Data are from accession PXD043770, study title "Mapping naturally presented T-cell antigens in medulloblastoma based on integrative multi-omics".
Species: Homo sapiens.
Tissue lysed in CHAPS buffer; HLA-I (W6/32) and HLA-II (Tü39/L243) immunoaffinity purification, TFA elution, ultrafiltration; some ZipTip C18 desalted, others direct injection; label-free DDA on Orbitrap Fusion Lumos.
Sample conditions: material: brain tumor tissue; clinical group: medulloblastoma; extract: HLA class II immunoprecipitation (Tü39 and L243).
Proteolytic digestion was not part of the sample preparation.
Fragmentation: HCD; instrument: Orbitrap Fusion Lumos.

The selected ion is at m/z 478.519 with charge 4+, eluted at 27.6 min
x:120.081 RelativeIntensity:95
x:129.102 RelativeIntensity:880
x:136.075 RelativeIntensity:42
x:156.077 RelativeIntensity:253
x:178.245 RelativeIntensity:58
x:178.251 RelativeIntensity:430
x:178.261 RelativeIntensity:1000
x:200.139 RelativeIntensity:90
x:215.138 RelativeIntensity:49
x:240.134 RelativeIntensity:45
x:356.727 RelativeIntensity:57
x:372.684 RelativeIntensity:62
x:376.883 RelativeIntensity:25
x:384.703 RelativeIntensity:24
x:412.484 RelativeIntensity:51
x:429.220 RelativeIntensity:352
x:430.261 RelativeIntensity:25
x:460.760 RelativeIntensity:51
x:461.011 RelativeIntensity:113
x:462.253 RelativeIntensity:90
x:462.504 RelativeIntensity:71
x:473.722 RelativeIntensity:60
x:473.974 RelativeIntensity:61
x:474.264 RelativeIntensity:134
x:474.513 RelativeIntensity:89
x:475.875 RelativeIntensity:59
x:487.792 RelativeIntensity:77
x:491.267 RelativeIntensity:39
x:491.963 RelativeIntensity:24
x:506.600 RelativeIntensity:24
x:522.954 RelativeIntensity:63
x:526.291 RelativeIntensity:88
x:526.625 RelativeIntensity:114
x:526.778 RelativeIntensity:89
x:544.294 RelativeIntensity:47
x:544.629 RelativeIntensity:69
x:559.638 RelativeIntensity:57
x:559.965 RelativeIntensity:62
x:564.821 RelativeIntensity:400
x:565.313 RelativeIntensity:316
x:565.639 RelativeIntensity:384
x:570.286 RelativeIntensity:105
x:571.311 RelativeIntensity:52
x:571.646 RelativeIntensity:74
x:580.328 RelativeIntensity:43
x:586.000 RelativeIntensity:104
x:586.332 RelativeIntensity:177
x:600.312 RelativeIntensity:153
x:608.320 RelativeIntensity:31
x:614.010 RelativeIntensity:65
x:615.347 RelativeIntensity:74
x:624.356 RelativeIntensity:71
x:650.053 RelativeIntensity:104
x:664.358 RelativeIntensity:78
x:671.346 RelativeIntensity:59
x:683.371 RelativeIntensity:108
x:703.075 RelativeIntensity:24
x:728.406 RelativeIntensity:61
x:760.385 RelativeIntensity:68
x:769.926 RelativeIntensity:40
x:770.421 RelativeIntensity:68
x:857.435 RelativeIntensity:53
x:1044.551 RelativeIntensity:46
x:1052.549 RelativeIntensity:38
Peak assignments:
- 156.077: y1
- 624.356: y5
- 1052.549: y9
- 526.778: y9²⁺
- 600.312: y10²⁺
- 664.358: y11²⁺
- 728.406: y12²⁺
- 571.311: y14³⁺
- 614.010: y15³⁺
- 460.760: y15⁴⁺
- 200.139: b2
- 356.727: b6²⁺
- 430.261: b7²⁺
- 586.000: b15³⁺
- 474.264: precursor-NH3⁴⁺
- 120.081: imm. F
- 474.513: precursor-NH3⁴⁺ iso1
- 571.646: y14³⁺ iso1
- 586.332: b15³⁺ iso1
Potential peptides:
- AKQQKKFGEEIARLQH (firm)
Formula: C84H139N27O24
Bond coverage: 8 of 15
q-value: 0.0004
From protein: Programmed cell death 6-interacting protein (PDCD6IP, Q8WUM4)
Position in protein: 264-279
Taxon: Homo sapiens
Precursor neutral mass: 1910.047 Da
Residues whose order the peaks leave open: G8-I11, A12-Q15